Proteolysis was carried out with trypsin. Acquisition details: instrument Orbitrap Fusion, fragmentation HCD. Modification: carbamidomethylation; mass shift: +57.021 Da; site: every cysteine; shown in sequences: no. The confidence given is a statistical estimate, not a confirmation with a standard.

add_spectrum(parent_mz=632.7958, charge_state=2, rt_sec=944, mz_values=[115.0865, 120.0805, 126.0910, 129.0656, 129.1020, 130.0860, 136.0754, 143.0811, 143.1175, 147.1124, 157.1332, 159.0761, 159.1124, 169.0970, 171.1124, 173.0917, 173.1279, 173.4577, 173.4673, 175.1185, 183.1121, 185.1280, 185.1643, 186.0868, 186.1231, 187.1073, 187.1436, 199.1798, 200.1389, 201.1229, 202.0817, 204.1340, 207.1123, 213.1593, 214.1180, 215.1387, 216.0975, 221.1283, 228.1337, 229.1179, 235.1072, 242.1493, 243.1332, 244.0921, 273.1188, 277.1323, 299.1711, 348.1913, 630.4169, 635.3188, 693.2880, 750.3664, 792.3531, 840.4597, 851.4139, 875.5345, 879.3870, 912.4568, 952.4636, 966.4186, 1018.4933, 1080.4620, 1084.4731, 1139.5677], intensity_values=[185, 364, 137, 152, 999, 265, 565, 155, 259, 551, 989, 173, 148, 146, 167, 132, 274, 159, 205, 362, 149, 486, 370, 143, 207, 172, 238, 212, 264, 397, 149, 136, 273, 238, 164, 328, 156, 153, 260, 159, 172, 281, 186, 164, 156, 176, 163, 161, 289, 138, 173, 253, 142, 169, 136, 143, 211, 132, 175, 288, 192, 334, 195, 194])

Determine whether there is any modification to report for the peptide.
Modifications to report: none.

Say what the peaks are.
- 129.1020: y1-H2O
- 157.1332: a2
- 147.1124: y1
- 185.1280: b2
- 1080.4620: y10
- 966.4186: y9
- 130.0860: y1-NH3
- 879.3870: y8
- 693.2880: y6
- 299.1711: b3
- 792.3531: y7

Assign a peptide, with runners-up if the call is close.
ALNSSVNMGEDK, probability 99%

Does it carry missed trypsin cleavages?
None present.

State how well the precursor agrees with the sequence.
Compared with the calculated m/z (632.7955), the error amounts to +0.4 ppm.